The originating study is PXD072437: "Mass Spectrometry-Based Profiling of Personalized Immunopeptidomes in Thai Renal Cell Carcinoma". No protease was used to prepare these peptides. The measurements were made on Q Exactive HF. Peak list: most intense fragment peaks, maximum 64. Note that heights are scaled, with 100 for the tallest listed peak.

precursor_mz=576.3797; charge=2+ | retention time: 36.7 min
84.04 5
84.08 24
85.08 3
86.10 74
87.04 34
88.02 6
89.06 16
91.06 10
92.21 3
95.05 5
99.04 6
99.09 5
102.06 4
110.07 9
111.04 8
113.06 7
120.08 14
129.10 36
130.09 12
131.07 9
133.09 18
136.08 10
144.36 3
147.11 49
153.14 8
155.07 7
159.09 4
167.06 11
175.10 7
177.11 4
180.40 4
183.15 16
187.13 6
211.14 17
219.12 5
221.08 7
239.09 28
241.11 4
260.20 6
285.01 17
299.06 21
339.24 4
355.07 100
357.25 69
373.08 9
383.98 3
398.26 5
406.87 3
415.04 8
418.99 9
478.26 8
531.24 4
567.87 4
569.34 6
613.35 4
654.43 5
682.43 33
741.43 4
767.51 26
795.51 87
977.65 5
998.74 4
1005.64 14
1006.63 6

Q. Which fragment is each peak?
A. 84.04 -> imm E-H2O | 84.08 -> imm K-NH3 | 86.10 -> imm L/I | 102.06 -> imm E | 129.10 -> y1-H2O | 130.09 -> y1-NH3 | 147.11 -> y1 | 260.20 -> y2 | 339.24 -> y3-H2O | 357.25 -> y3 | 398.26 -> b7(2+) | 567.87 -> p-NH3(2+) | 569.34 -> b5 | 682.43 -> b6 | 767.51 -> a7 | 795.51 -> b7 | 977.65 -> a9 | 1005.64 -> b9

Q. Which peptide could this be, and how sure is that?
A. RVLEALLPLK
Posterior probability: 0.99
Other candidates: none found

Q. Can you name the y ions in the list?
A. y1, y2 and y3.

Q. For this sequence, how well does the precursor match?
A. That is an error of +0.9 ppm, since the calculated m/z is 576.3792.

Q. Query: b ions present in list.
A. b5, b6, b7 and b9.